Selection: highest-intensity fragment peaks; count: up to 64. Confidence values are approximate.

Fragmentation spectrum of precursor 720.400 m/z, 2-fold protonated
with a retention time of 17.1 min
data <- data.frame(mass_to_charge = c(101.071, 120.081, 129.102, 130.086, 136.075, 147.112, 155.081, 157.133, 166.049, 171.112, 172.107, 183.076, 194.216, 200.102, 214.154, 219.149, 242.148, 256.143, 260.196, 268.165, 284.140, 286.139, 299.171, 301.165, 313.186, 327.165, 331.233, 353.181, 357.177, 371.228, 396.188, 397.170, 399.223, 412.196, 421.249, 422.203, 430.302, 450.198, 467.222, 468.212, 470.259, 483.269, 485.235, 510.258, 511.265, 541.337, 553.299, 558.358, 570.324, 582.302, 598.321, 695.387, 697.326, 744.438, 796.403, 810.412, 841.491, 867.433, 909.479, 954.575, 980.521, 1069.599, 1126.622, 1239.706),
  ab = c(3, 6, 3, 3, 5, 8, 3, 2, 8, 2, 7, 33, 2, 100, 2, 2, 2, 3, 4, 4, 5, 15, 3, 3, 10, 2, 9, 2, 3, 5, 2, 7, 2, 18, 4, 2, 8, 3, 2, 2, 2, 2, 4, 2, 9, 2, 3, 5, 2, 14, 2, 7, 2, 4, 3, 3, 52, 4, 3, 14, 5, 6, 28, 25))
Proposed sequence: AQLGDLPWQVAIK isolated at M+1 90%
Chemical formula: C67H107N17O18
Explained intensity: 84%
Species: Homo sapiens
Order not shown by the fragments: A1-Q2
Fragment matches: {"b2": 200.102, "y7": 841.491, "b2-17": 183.076, "y10": 1126.622, "y11": 1239.706, "int(PWQ)": 412.196, "int(LGD)": 286.139, "y8": 954.575, "int(PWQVA)": 582.302, "b3": 313.186, "y3": 331.233, "int(PWQV)": 511.265, "y1": 147.112, "y4": 430.302, "int(PWQVAI)": 695.387, "a2": 172.107, "y9": 1069.599, "y5": 558.358, "int(PW)": 284.140, "y7^2": 421.249, "b5": 485.235, "y2": 260.196, "y6": 744.438, "y1-17": 130.086, "imm Q": 101.071, "y1-18": 129.102, "int(QLG)": 299.171, "int(PW-28)": 256.143, "int(LGDL)": 399.223, "int(LG)": 171.112, "b5-18": 467.222, "b5-17": 468.212, "int(QL-28)": 214.154, "b4-17": 353.181, "b6": 598.321, "a6": 570.324, "y5-17": 541.337, "int(QL)": 242.148}

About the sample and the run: Sample species: Homo sapiens. The digesting enzyme was trypsin. Fragmentation | HCD.